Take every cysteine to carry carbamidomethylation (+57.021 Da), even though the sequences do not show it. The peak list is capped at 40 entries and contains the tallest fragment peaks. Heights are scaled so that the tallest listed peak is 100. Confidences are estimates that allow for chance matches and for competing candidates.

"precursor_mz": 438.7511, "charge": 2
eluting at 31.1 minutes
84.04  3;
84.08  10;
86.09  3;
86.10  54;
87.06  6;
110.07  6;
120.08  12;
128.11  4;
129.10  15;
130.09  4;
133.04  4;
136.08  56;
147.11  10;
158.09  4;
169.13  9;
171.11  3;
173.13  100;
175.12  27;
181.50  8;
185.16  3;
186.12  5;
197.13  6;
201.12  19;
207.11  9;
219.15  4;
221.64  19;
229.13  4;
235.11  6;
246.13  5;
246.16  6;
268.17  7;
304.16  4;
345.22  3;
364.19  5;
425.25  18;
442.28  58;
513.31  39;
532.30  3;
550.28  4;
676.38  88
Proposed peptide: SLYAPVAR (99%)
Formula: C40H65N11O11 | Theoretical neutral mass: 875.4865 Da | Intensity explained: 83% | Bonds covered: 6 of 7 | From protein: Uncharacterized protein (TGME49_280590, A0A125YM71) | Precursor neutral mass: 875.488 Da
Peak assignments: immonium L/I 86.10; immonium Y 136.08; y1-NH3 158.09; internal PV-CO 169.13; internal VA 171.11; a2 173.13; y1 175.12; internal PV 197.13; b2 201.12; internal YA-CO 207.11; y4++ 221.64; y2-NH3 229.13; internal YA 235.11; y2 246.16; internal APV 268.17; y3 345.22; b3 364.19; y4-NH3 425.25; y4 442.28; y5 513.31; y6 676.38

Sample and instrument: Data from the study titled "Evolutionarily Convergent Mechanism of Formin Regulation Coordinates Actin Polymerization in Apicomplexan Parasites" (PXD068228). Taxon: Toxoplasma gondii ME49. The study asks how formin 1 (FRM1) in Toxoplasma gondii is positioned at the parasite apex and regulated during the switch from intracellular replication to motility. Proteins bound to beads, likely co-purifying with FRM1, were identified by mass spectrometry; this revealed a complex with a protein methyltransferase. Sample conditions: strain: ME49; extract: in-gel tryptic digest. Proteolysis: trypsin. Data acquired on Orbitrap Eclipse.